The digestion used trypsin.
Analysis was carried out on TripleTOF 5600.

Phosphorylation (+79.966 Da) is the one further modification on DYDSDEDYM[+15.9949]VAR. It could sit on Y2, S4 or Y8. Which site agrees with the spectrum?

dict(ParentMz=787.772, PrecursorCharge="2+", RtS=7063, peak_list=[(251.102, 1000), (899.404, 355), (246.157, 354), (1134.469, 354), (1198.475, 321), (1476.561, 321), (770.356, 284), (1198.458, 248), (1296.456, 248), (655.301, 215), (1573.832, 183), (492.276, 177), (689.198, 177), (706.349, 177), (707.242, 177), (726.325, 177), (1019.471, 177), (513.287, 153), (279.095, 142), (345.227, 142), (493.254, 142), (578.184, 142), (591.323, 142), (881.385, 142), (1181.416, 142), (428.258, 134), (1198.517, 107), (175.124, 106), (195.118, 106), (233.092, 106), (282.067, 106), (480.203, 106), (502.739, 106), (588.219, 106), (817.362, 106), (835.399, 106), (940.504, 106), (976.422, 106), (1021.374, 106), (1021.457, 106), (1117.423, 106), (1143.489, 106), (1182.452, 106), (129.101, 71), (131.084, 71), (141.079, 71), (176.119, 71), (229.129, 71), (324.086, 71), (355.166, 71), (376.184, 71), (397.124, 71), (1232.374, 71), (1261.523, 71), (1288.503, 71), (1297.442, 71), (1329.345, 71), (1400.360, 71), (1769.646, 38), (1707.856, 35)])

Placement on S4 fits b2 at 279.095, y9 at 1181.416 and y10 at 1296.456; placement on Y2 does not. When tested against y6 at 770.356 and y7 at 899.404, the placement at S4 holds and the placement at Y8 does not. It is on S4, making the peptide DYDS[+79.9663]DEDYM[+15.9949]VAR.

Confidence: very strong
Fragment annotation:
251.102  a2
899.404  y7
246.157  y2
1198.475  y10-H3PO4
770.356  y6
1296.456  y10
279.095  b2
345.227  y3
578.184  b5-H3PO4
881.385  y7-H2O
1181.416  y9
835.399  y7-CH4SO
1117.423  y9-CH4SO
229.129  y2-NH3